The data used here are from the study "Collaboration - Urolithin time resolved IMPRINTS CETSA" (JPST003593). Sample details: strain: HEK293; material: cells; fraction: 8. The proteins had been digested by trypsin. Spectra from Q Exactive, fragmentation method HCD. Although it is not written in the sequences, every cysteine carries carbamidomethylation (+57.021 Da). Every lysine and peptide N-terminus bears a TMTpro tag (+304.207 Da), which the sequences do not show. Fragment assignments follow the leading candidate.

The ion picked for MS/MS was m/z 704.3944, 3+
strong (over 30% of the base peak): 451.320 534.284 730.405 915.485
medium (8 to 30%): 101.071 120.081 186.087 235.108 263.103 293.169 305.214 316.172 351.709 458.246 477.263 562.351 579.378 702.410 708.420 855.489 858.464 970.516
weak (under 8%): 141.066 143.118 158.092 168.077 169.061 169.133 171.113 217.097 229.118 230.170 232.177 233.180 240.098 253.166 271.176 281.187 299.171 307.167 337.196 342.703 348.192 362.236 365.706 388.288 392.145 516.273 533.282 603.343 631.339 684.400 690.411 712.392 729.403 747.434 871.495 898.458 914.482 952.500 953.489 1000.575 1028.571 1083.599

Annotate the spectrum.
451.320 → y1 +K
579.378 → y2 +Q
708.420 → y3 +E
855.489 → y4 +F
970.516 → y5 +N(+0.98)
1083.599 → y6 +I
362.236 → b1 +G
477.263 → b2 +D
534.284 → b3 +G
631.339 → b4 +P
730.405 → b5 +V
858.464 → b6 +Q
915.485 → b7 +G
1028.571 → b8 +I
562.351 → y2-NH3
690.411 → y3-H2O
952.500 → y5-H2O
953.489 → y5-NH3
516.273 → b3-H2O
712.392 → b5-H2O
898.458 → b7-NH3
603.343 → a4
702.410 → a5
1000.575 → a8
143.118 → int(GI-CO)
158.092 → int(QG-CO)
171.113 → int(GI)
186.087 → int(QG)
229.118 → int(IN(+0.98))
235.108 → int(N(+0.98)F-CO)
263.103 → int(N(+0.98)F)
299.171 → int(QGI)
392.145 → int(N(+0.98)FE)
101.071 → imm(Q)
120.081 → imm(F)
305.214 → intact tag

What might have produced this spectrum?
GDGPVQGIIN(+0.98)FEQK
Assignment confidence: 0.99
Close rivals: none

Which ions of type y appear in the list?
y1, y2, y3, y4, y5 and y6.

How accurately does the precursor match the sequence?
We calculate m/z 704.3925, so the error is +2.7 ppm.

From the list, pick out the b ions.
b1, b2, b3, b4, b5, b6, b7 and b8.

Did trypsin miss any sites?
Zero missed sites.